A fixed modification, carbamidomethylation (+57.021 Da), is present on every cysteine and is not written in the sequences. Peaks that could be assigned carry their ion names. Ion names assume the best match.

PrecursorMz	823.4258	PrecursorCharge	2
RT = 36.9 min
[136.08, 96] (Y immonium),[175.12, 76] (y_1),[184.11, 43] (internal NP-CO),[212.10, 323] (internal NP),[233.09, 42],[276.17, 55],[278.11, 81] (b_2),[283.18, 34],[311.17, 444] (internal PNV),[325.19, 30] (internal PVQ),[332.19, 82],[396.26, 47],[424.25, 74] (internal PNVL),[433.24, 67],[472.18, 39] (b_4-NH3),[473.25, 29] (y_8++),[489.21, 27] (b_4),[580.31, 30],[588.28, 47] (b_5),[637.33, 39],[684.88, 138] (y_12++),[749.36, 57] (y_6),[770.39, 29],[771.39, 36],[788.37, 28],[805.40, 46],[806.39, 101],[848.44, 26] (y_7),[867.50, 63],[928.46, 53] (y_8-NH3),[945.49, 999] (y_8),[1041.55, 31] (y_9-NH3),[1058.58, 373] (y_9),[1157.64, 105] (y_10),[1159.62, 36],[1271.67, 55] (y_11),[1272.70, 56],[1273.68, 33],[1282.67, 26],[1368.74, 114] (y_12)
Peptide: YNPNVLPVQCTGKR (high, 99%)
Modifications: only the fixed ones
Chemical formula: C71H116N22O21S
Calculated mass: 1644.8406 Da
Mass error: -2.2 ppm
Explained intensity: 79%
Bonds covered: 8 of 13
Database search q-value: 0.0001

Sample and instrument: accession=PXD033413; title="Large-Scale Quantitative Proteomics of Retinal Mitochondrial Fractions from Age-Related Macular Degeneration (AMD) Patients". The biological source of the sample is Homo sapiens. The sample: material: retinal pigment epithelium, organelle-enriched fraction; clinical group: no AMD (Minnesota Grading System stage 1). The peptides result from digestion with trypsin. Data were collected on Orbitrap Fusion Lumos.